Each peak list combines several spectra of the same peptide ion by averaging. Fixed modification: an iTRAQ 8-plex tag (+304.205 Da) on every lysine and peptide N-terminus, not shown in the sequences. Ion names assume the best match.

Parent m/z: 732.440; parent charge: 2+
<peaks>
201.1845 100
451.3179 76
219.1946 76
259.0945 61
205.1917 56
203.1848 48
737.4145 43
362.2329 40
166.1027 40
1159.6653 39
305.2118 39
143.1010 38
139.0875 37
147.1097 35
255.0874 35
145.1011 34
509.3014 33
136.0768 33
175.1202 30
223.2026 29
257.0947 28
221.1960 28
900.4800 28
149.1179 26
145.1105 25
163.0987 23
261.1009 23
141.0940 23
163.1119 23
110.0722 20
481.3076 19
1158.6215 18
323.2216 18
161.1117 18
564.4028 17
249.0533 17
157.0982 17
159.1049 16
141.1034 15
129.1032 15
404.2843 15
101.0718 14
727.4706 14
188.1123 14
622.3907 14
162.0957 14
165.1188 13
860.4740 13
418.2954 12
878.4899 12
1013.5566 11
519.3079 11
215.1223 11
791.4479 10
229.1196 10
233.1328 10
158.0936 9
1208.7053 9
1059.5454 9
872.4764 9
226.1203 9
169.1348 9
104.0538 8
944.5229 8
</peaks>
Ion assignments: [(451.3179, "y1 +K"), (564.4028, "y2 +I"), (727.4706, "y3 +Y"), (362.2329, "b1 +G"), (509.3014, "b2 +F"), (622.3907, "b3 +I"), (737.4145, "b4 +D"), (900.4800, "b5 +Y"), (1013.5566, "b6 +I"), (481.3076, "a2"), (872.4764, "a5"), (136.0768, "imm Y"), (305.2118, "cleaved tag")]
Proposed sequence: GFIDYIK [confident, 99%]
Order not fixed by the main ion series: none

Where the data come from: Species: Escherichia coli. Note that fragmentation was by HCD.